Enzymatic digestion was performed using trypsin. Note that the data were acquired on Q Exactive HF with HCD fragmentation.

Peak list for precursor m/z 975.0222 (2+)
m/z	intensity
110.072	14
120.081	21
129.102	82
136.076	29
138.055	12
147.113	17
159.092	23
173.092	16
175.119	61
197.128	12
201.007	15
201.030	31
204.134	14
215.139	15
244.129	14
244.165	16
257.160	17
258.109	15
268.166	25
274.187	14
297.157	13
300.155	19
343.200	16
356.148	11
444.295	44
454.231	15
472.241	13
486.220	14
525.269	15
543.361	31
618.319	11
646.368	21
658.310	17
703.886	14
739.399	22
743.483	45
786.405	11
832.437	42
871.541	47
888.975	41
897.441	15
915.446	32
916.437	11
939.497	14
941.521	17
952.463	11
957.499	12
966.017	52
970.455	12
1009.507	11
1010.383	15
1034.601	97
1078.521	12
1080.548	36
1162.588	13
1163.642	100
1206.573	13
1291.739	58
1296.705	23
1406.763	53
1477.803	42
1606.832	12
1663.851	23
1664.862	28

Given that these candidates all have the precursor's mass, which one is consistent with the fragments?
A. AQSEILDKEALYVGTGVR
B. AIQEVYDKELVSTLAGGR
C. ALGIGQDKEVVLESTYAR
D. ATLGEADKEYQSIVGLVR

D - ATLGEADKEYQSIVGLVR.

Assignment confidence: 0.99
Annotation:
m/z 175.119: y_1
m/z 274.187: y_2
m/z 444.295: y_4
m/z 543.361: y_5
m/z 743.483: y_7
m/z 871.541: y_8
m/z 1034.601: y_9
m/z 1163.642: y_10
m/z 1291.739: y_11
m/z 646.368: y_11++
m/z 1406.763: y_12
m/z 703.886: y_12++
m/z 1477.803: y_13
m/z 739.399: y_13++
m/z 1606.832: y_14
m/z 1663.851: y_15
m/z 832.437: y_15++
m/z 888.975: y_16++
m/z 939.497: y_17++
m/z 173.092: b_2
m/z 343.200: b_4
m/z 472.241: b_5
m/z 658.310: b_7
m/z 786.405: b_8
m/z 915.446: b_9
m/z 1078.521: b_10
m/z 1206.573: b_11
m/z 257.160: y_2-NH3
m/z 268.166: b_3-H2O
m/z 454.231: b_5-H2O
m/z 525.269: b_6-H2O
m/z 897.441: b_9-H2O
m/z 966.017: p-H2O++
m/z 197.128: TL-H2O internal
m/z 215.139: TL internal
m/z 244.129: DK internal
m/z 258.109: GEA internal
m/z 300.155: LGE internal
m/z 136.076: immonium Y
m/z 1664.862: y_15 isotope